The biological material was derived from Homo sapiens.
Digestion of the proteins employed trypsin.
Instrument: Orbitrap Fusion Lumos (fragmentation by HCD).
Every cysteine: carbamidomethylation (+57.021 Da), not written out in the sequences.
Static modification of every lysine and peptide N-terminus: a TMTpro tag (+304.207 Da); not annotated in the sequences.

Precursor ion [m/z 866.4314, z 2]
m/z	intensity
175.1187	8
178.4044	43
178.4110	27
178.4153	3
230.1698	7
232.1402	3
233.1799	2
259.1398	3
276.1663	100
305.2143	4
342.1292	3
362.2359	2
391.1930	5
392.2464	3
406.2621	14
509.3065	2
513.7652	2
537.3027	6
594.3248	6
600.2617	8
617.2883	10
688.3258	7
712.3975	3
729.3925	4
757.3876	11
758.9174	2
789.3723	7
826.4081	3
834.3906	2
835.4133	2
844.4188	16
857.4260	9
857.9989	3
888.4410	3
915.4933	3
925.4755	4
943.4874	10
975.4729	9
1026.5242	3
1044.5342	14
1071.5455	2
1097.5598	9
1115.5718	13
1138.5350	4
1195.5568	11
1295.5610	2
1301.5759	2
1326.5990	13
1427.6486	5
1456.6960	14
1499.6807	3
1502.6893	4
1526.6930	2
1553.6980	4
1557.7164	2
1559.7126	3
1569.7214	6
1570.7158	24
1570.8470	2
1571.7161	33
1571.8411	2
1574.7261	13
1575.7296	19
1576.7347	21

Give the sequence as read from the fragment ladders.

Precursor at m/z 866.4314 and 2+, hence neutral mass 1730.848 Da.

y ions, from the C-terminus, starting at water plus a proton (19.018):
y1 175.1187: +156.1009 = R
y2 276.1663: +101.0476 = T
y3 391.1930: +115.0267 = D
y5 617.2883: +226.0953 = a gap (could be E + P, in either order)
y6 688.3258: +71.0375 = A
y7 789.3723: +101.0465 = T
y8 888.4410: +99.0687 = V
y9 975.4729: +87.0319 = S
y10 1138.5350: +163.0621 = Y
y11 1195.5568: +57.0218 = G
y12 1326.5990: +131.0422 = M
Spacing between the final y ion and MH+: 405.26 = T with the terminal +304.21

b series, N-terminal residue first, counted from a proton (1.007):
b1 406.2621: +405.2548 = T with the terminal +304.21
b2 537.3027: +131.0406 = M
b3 594.3248: +57.0221 = G
b4 757.3876: +163.0628 = Y
b5 844.4188: +87.0312 = S
b6 943.4874: +99.0686 = V
b7 1044.5342: +101.0468 = T
b8 1115.5718: +71.0376 = A
b? 1456.6960: +341.1242 = a gap, left open
Last b ion to whole peptide (MH+, less water): 257.15 = a gap (could be R + T, in either order)

That gives TMGYSVTA[226.0953 Da]DTR; these steps do not settle the rest.

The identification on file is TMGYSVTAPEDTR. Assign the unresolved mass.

PE accounts for the 226.0953 gap (calc. 226.095).
The peptide's calculated mass is 1730.847 Da.

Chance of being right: 0.99
Interpreted peaks: 175.1187: y1; 276.1663: y2; 391.1930: y3; 617.2883: y5; 688.3258: y6; 789.3723: y7; 888.4410: y8; 975.4729: y9; 1138.5350: y10; 1195.5568: y11; 1326.5990: y12; 406.2621: b1; 537.3027: b2; 594.3248: b3; 757.3876: b4; 844.4188: b5; 943.4874: b6; 1044.5342: b7; 1115.5718: b8; 1456.6960: b11; 259.1398: y2-NH3; 600.2617: y5-NH3; 826.4081: b5-H2O; 925.4755: b6-H2O; 1026.5242: b7-H2O; 1097.5598: b8-H2O; 509.3065: a2; 729.3925: a4; 915.4933: a6; 857.4260: p-H2O²⁺; 342.1292: internal-PED; 305.2143: cleaved tag